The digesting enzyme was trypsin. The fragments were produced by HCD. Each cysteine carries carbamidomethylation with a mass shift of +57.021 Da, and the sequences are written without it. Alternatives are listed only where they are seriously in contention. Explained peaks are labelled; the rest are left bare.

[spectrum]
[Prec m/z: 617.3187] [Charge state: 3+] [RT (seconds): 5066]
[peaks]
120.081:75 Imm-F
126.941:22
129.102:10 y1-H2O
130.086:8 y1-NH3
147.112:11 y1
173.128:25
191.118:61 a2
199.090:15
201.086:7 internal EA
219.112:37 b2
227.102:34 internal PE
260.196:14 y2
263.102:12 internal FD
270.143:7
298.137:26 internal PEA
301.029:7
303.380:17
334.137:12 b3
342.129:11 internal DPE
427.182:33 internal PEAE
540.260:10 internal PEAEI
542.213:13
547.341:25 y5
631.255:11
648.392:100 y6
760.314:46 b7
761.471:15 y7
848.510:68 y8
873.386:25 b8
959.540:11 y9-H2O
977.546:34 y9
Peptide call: AFDPEAEIESLTSSLLK
Confidence: 99%
Alternative assignments: none
PTMs: none; Elemental formula: C82H132N18O30; Calculated monoisotopic mass: 1848.9357 Da; Intensity explained: 85%; Backbone bonds with an ion: 10 of 16; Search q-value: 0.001